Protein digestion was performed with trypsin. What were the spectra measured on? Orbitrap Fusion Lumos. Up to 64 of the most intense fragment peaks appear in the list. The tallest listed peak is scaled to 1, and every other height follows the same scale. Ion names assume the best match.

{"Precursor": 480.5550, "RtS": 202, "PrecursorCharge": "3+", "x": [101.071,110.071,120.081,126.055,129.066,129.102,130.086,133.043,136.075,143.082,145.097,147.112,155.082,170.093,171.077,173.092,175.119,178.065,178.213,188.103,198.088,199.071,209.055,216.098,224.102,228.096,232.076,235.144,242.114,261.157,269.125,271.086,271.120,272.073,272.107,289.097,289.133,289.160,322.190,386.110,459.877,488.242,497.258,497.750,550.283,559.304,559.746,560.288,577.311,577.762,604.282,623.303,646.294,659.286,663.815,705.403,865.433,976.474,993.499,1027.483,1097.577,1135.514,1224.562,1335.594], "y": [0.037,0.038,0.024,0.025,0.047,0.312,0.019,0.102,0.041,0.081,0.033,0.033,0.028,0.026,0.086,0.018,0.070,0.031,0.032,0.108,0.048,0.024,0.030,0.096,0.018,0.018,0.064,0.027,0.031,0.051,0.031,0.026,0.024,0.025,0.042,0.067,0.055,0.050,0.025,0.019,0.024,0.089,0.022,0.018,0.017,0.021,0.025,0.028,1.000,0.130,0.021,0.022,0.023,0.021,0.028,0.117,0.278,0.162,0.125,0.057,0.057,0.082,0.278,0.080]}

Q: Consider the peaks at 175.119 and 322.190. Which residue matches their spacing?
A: The residue mass of phenylalanine (F) is 147.068, which matches the gap of 147.071.

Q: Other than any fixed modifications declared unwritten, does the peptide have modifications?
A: Yes, it is modified: carbamidomethylation on C4 and carbamidomethylation on C6.

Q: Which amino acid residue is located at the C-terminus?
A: Arginine (R)

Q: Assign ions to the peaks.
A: 175.12 (y1 +R), 322.19 (y2 +F), 577.31 (y5 +PGT), 289.16 (y5^2), 705.40 (y6 +K), 865.43 (y7 +C(+57.02)), 993.50 (y8 +Q), 497.26 (y8^2), 1224.56 (y10 +AC(+57.02)), 216.10 (b2 +NT), 559.75 (b10^2), 559.30 (y5-H2O), 560.29 (y5-NH3), 976.47 (y8-NH3), 488.24 (y8-H2O^2), 1135.51 (y9-H2O), 604.28 (y10-NH3^2), 198.09 (b2-H2O), 199.07 (b2-NH3), 269.13 (b3-H2O), 188.10 (a2), 145.10 (TA-CO internal), 155.08 (PG internal), 173.09 (TA internal), 232.08 (AC(+57.02) internal), 289.10 (C(+57.02)Q internal), 289.13 (C(+57.02)K internal), 101.07 (Q immonium), 120.08 (F immonium), 133.04 (C(cam) immonium)

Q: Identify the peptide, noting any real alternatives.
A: NTAC(+57.02)QC(+57.02)KPGTFR 0.99

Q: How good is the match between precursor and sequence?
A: Error in ppm: -1.0 (calculated m/z 480.5555).

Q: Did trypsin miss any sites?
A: No.